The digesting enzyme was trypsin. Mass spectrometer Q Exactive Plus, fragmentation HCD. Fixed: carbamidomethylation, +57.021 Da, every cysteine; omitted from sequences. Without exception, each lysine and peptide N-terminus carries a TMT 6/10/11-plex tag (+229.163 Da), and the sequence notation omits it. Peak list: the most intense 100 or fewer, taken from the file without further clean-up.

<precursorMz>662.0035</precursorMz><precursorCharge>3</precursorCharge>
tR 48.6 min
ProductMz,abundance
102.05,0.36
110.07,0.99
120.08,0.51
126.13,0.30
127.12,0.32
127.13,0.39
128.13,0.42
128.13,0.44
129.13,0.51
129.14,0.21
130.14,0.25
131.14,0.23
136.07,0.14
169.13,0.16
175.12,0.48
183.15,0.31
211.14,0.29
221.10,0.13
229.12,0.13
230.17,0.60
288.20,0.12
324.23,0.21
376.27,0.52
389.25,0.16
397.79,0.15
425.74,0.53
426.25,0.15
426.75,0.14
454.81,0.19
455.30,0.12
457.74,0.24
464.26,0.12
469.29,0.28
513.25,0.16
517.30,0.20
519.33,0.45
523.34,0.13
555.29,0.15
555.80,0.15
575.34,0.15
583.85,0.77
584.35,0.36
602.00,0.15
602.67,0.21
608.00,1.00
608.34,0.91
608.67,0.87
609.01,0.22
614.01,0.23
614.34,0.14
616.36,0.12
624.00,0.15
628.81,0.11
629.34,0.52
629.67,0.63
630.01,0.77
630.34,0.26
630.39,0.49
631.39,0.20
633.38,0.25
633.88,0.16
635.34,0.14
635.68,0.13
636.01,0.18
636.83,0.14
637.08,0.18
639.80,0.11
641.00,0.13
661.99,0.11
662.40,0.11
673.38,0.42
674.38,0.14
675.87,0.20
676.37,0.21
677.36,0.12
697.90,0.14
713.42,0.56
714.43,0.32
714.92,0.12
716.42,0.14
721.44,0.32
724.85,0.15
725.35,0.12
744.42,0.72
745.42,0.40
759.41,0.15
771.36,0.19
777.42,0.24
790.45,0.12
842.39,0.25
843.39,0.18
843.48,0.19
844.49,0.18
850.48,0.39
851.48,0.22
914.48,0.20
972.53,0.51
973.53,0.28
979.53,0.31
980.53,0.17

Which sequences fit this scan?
{"AVS(+79.97)FGAVEHM(+15.99)LQTLR": "99%"}

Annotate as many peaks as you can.
175.12 y1, 288.20 y2, 389.25 y3, 517.30 y4, 630.39 y5, 777.42 y6, 914.48 y7, 457.74 y7++, 771.36 b5, 842.39 b6, 713.42 y6-CH4SO, 759.41 y6-H2O, 850.48 y7-CH4SO, 425.74 y7-CH4SO++, 979.53 y8-CH4SO, 513.25 y8-H2O++, 469.29 b3-H3PO4, 616.36 b4-H3PO4, 673.38 b5-H3PO4, 744.42 b6-H3PO4, 843.48 b7-H3PO4, 972.53 b8-H3PO4, 555.29 b9-H3PO4++, 628.81 b10-H3PO4++, 629.34 p-H3PO4+++, 661.99 p+++, 102.05 immonium E, 110.07 immonium H, 120.08 immonium F, 230.17 whole tag, 126.13 reporter, 127.12 reporter, 127.13 reporter, 128.13 reporter, 128.13 reporter, 129.13 reporter, 129.14 reporter, 130.14 reporter, 131.14 reporter, 426.25 y7-CH4SO++ isotope, 426.75 y7-CH4SO++ 2nd isotope, 555.80 b9-H3PO4++ isotope, 629.67 p-H3PO4+++ isotope, 630.01 p-H3PO4+++ 2nd isotope, 630.34 p-H3PO4+++ 3rd isotope, 631.39 y5 isotope, 674.38 b5-H3PO4 isotope, 714.43 y6-CH4SO isotope, 745.42 b6-H3PO4 isotope, 843.39 b6 isotope, 844.49 b7-H3PO4 isotope, 851.48 y7-CH4SO isotope, 973.53 b8-H3PO4 isotope, 980.53 y8-CH4SO isotope

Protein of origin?
Dystonin isoform X11 (dst, A0AC58H3J0), residues 148 to 162.

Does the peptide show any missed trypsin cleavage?
No missed sites.